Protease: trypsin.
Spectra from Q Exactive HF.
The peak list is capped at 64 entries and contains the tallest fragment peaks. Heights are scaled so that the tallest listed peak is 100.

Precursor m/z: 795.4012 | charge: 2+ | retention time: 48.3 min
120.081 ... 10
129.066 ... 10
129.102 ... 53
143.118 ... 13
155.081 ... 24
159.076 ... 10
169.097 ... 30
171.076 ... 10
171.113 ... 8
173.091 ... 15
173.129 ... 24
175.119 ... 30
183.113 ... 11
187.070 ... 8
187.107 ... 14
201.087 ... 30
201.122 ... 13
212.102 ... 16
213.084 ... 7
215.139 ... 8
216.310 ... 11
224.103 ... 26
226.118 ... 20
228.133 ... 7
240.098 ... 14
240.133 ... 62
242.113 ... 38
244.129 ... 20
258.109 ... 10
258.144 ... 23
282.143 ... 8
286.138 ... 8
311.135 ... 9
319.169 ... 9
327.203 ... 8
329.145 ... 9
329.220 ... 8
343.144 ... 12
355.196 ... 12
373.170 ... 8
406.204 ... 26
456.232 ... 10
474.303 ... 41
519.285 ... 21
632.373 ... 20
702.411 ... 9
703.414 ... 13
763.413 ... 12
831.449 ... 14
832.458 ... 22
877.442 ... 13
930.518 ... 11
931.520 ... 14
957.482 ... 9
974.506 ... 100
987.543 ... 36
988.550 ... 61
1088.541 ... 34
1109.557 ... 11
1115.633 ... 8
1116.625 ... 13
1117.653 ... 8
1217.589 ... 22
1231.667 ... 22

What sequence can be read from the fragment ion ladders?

Precursor m/z = 795.4012, charge = 2+, neutral mass = 1588.788 Da.

y ladder, starting at 19.018 for water plus a proton, read from the C-terminus:
y1 175.119: +156.101 = R
y3 319.169: +144.050 = a gap (could be G + S, in either order)
y4 406.204: +87.035 = S
y5 519.285: +113.081 = L/I
y6 632.373: +113.088 = L/I
y7 763.413: +131.040 = M
y8 877.442: +114.029 = N
y9 974.506: +97.064 = P
y10 1088.541: +114.035 = N
y11 1217.589: +129.048 = E
Subtracting the last y ion from MH+: 372.21 = an unresolved gap

So far the sequence reads [372.21]ENPNMLLS[144.050]R, with masses in place of the unread parts. Any L could be I.

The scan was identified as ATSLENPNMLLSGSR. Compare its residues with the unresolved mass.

372.21: ATSL, 372.201 by calculation
144.050: GS, 144.053 by calculation
Its calculated mass is 1588.788 Da, and the precursor gives 1588.788.

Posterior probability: 99%
Peak identities:
| m/z | ion |
|---|---|
| 974.506 | y9 |
| 240.133 | int. LSG-H2O |
| 242.113 | b3-H2O |
| 1088.541 | y10 |
| 175.119 | y1 |
| 406.204 | y4 |
| 155.081 | b2-H2O |
| 258.144 | int. LSG |
| 1217.589 | y11 |
| 519.285 | y5 |
| 632.373 | y6 |
| 173.091 | b2 |
| 877.442 | y8 |
| 763.413 | y7 |
| 355.196 | b4-H2O |
| 343.144 | int. PNM |
| 957.482 | y9-NH3 |
| 319.169 | y3 |